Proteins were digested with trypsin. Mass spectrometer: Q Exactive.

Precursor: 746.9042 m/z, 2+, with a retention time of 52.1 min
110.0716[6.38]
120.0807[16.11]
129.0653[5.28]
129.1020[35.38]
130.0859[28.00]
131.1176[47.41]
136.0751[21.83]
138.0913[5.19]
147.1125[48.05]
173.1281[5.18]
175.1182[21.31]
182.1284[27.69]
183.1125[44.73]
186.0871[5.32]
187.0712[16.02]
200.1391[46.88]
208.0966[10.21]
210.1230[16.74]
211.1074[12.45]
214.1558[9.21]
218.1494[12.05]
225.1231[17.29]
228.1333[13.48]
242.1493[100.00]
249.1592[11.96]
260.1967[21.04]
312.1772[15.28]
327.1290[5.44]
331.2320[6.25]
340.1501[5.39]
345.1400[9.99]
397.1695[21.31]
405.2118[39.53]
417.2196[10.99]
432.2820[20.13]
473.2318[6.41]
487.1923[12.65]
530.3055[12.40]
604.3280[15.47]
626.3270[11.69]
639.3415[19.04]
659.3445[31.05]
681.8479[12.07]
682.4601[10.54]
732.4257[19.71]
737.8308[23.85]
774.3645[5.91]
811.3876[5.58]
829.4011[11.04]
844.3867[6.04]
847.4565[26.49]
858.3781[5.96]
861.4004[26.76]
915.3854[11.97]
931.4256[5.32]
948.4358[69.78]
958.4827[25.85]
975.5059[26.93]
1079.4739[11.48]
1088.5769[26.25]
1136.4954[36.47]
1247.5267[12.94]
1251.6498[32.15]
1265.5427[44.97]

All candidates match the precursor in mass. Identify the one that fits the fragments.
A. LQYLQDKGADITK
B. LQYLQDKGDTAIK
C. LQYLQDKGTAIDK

Candidate B. Matched b and y ions: 10 for A, 13 for B and 10 for C.

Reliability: very strong
Annotation: 242.1493 is b2, 147.1125 is y1, 405.2118 is b3, 129.1020 is y1-H2O, 1251.6498 is y11, 130.0859 is y1-NH3, 975.5059 is y9, 847.4565 is y8, 1088.5769 is y10, 958.4827 is y9-NH3, 136.0751 is imm. Y, 260.1967 is y2, 432.2820 is y4, 732.4257 is y7, 225.1231 is b2-NH3, 604.3280 is y6, 681.8479 is y12-NH3++, 626.3270 is y11++, 345.1400 is int GDTA, 214.1558 is a2, 331.2320 is y3